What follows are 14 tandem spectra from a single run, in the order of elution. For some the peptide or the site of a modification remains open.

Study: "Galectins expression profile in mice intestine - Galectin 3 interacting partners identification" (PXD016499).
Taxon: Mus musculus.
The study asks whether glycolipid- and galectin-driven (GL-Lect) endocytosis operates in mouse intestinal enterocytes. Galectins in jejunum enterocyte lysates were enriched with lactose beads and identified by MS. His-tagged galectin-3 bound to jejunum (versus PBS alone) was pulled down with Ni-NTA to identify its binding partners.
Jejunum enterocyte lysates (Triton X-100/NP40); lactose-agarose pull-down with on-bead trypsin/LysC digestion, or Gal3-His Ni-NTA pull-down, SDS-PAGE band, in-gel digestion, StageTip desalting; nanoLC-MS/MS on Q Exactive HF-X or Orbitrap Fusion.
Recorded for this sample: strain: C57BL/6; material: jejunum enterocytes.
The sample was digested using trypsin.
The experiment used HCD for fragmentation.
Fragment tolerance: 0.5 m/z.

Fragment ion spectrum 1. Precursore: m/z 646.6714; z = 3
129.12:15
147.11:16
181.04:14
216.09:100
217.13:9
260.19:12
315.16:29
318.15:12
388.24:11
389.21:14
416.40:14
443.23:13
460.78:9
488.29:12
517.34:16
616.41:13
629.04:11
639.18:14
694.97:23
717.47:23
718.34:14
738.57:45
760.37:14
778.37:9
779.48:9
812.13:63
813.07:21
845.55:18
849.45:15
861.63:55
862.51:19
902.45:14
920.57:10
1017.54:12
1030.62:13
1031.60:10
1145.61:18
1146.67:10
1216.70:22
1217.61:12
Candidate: KSQVFSTAADGQTQVEIK via the M+1 peak (prob. 90%)
Explained peaks:
| m/z | ion |
|---|---|
| 129.12 | y1-H2O |
| 147.11 | y1 |
| 216.09 | b2 |
| 260.19 | y2 |
| 389.21 | y3 |
| 443.23 | b4 |
| 460.78 | b9++ |
| 488.29 | y4 |
| 616.41 | y5 |
| 717.47 | y6 |
| 718.34 | y6 iso1 |
| 760.37 | b7-H2O |
| 778.37 | b7 |
| 845.55 | y7 |
| 849.45 | b8 |
| 861.63 | y16++ |
| 902.45 | y8 |
| 920.57 | b9 |
| 1017.54 | y9 |

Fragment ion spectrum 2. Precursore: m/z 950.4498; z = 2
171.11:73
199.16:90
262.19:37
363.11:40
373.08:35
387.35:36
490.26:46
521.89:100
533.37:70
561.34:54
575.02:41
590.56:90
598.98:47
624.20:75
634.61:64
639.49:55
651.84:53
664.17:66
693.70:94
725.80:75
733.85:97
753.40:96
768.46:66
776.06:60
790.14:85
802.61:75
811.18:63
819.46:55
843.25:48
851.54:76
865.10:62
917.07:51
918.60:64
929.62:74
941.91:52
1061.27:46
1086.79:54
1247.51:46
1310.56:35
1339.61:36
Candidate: no confident match

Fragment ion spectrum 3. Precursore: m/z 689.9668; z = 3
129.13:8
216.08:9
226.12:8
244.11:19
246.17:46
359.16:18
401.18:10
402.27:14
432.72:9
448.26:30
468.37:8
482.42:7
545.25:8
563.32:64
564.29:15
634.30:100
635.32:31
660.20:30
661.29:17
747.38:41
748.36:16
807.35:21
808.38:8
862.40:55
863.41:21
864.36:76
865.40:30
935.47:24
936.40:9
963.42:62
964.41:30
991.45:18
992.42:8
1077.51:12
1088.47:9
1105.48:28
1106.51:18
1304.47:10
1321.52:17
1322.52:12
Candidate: no confident match

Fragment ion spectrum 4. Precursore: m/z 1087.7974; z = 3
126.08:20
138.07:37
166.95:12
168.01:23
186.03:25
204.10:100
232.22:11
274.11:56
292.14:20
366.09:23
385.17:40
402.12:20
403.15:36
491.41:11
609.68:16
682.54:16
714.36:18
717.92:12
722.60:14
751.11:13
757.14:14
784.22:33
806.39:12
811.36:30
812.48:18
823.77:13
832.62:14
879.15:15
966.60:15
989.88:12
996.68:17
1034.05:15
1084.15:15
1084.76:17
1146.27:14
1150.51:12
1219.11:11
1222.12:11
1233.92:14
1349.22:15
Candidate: unknown

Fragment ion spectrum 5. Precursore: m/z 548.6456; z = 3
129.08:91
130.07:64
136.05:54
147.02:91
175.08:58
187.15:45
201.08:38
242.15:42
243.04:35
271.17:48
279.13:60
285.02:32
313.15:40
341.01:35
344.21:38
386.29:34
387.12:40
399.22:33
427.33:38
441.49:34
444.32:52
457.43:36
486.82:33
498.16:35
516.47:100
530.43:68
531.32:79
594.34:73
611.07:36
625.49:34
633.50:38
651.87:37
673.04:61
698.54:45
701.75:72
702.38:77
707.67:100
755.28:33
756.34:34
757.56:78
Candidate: IQTELQETVKDLVK (prob. 60%) or another sequence or form (prob. 40%)
Explained peaks:
| m/z | ion |
|---|---|
| 147.02 | y1 |
| 242.15 | b2 |
| 530.43 | y9++ |
| 651.87 | y11++ |
| 702.38 | y12++ |

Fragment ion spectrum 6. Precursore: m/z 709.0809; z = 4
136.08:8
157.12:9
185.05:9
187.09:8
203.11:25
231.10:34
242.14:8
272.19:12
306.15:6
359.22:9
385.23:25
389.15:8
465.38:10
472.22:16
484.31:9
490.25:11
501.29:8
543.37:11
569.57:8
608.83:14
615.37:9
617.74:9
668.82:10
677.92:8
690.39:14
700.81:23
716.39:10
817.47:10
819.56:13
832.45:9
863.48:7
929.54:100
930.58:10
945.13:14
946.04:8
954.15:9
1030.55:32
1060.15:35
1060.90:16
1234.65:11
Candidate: NEDLAELLNGM[Oxidation]DEELDSPEELGTKR (prob. 85%) or another sequence or form (prob. 15%)
Explained peaks:
| m/z | ion |
|---|---|
| 157.12 | y1-H2O |
| 231.10 | y4++ |
| 272.19 | b5++ |
| 359.22 | b3 |
| 465.38 | y8++ |
| 472.22 | b4 |
| 543.37 | b5 |
| 608.83 | b11++ |
| 832.45 | y7 |
| 929.54 | y8 |
| 930.58 | y8 iso1 |

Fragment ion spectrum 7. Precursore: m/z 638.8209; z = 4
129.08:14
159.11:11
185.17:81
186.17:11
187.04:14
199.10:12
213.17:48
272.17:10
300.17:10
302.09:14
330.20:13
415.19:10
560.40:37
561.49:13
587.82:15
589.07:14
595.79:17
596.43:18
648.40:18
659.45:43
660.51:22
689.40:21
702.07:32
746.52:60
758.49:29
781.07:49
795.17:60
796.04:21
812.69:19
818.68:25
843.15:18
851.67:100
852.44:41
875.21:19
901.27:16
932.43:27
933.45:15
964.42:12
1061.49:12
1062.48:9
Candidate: no confident match

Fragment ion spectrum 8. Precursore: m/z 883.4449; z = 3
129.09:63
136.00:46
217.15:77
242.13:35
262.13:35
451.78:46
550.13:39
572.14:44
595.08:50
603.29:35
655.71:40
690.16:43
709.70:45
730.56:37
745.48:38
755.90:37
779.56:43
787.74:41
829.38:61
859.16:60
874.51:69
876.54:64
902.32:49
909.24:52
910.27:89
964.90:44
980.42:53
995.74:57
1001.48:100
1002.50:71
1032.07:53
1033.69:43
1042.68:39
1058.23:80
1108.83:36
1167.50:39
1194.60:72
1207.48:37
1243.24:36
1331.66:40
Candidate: KLIEEQTFLSPGSKGSTESGYFSR (prob. 45%) or another sequence or form (prob. 55%)
Explained peaks:
| m/z | ion |
|---|---|
| 136.00 | immonium Y |
| 242.13 | b2 |
| 262.13 | y2 |
| 572.14 | y4 |
| 603.29 | y17+++ |
| 730.56 | y14++ |
| 902.32 | b17++ |
| 1033.69 | y9 |

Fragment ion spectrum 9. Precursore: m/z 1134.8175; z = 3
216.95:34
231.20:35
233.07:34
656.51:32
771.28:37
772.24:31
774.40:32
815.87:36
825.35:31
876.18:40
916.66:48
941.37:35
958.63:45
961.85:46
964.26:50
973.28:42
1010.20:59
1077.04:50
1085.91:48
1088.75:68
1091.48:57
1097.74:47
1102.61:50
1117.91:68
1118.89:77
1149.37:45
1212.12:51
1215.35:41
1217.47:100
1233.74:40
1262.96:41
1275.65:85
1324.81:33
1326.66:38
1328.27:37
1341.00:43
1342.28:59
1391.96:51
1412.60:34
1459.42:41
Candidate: none found

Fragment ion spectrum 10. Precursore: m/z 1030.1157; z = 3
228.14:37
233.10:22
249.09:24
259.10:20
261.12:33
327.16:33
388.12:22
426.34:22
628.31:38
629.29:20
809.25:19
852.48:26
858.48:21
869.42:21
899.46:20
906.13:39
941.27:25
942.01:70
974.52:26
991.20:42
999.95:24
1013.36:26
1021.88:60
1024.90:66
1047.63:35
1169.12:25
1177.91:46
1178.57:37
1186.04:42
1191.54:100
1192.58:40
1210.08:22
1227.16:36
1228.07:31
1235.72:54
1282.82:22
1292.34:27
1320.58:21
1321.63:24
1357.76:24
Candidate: M[+15.9949]TEEEVEMLVAGHEDSNGCINYEAFVR (prob. 60%) or MTEEEVEM[+15.9949]LVAGHEDSNGCINYEAFVR (prob. 30%)
Explained peaks for the leading candidate:
| m/z | ion |
|---|---|
| 249.09 | b2 |
| 628.31 | y17+++ |
| 809.25 | y14++ |
| 906.13 | y16++ |
| 941.27 | y17++ |
| 991.20 | y18++ |
| 1047.63 | y19++ |
| 1177.91 | y21++ |
| 1227.16 | y22++ |
| 1282.82 | y23-H2O++ |

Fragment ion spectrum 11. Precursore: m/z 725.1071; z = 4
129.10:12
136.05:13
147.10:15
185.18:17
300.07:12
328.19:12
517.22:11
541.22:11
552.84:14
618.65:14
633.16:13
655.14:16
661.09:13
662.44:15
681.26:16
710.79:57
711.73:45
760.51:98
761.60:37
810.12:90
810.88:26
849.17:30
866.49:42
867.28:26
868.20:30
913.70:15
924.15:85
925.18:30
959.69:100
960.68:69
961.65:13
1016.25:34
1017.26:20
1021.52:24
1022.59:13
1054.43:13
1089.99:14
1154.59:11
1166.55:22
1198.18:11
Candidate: unknown

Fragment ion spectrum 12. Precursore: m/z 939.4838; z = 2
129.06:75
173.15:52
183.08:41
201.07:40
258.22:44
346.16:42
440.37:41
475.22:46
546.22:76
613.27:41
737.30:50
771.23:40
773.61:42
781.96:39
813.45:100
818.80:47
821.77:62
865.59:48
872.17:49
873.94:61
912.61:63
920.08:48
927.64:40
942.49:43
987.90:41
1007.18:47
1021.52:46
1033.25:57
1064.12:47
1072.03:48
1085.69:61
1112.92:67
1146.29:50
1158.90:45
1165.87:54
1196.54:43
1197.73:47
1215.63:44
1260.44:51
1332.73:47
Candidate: FSPLTANLM[Oxidation]NLLAENGR via the M+1 peak (prob. 85%) or another sequence or form (prob. 15%)
Explained peaks:
| m/z | ion |
|---|---|
| 346.16 | y3 |
| 475.22 | y4 |
| 546.22 | y5 or b5 |
| 773.61 | y14++ |
| 821.77 | y15++ |
| 865.59 | y16++ |
| 1033.25 | y9 |
| 1146.29 | y10 |
| 1260.44 | y11 |

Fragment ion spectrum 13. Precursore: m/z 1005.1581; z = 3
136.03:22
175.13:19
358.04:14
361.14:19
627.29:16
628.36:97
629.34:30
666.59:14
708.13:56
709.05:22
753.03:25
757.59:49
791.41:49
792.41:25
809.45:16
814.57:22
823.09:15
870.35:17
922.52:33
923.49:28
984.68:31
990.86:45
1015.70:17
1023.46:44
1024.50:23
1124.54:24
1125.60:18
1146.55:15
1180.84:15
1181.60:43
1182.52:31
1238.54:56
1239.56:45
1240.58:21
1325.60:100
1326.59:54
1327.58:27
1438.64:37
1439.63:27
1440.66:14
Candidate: no confident match

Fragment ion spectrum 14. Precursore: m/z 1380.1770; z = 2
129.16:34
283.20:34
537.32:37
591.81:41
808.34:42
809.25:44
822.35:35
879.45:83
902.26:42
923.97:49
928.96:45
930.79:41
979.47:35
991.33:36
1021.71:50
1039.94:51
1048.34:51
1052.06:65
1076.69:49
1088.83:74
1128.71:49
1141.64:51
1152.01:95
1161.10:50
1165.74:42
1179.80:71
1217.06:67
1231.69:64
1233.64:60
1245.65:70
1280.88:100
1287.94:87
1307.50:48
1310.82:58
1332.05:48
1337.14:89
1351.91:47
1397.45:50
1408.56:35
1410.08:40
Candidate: ENFNITCDDLKDGEKRPIPNPICK (prob. 50%) or another sequence or form (prob. 50%)
Explained peaks:
| m/z | ion |
|---|---|
| 129.16 | y1-H2O |
| 822.35 | b7 |
| 1165.74 | y10 |
| 1351.91 | y12 |
| 1408.56 | b12 |